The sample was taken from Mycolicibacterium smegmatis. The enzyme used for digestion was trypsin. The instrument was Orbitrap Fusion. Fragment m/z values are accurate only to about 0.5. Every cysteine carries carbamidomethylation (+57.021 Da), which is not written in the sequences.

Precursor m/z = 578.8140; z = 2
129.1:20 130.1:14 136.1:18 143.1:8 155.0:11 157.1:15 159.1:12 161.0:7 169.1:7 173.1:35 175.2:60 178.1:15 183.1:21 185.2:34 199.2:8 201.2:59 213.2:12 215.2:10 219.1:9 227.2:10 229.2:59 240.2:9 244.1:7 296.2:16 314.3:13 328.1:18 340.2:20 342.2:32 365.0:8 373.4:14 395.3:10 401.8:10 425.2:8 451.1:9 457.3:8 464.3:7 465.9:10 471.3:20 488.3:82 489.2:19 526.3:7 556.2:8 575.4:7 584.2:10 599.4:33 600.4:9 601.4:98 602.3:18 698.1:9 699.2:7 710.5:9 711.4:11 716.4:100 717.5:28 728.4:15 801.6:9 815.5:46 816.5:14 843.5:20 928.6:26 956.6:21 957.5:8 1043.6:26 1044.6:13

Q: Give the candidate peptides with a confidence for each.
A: LDLVDIPTDR
Posterior probability: 99%

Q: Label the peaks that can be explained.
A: y1 +R at 175.2 | y4 +PTD at 488.3 | y5 +I at 601.4 | y6 +D at 716.4 | y7 +V at 815.5 | y8 +L at 928.6 | y9 +D at 1043.6 | b2 +LD at 229.2 | b3 +L at 342.2 | b5 +VD at 556.2 | y1-H2O at 157.1 | y4-NH3 at 471.3 | a2 at 201.2 | a3 at 314.3 | y4 13C at 489.2 | y5 13C at 602.3 | y6 13C at 717.5 | y7 13C at 816.5 | y9 13C at 1044.6

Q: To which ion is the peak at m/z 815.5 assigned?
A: The peak at m/z 815.5 belongs to y7, i.e. the last 7 residues (VDIPTDR), charge 1+.

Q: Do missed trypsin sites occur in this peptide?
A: Zero.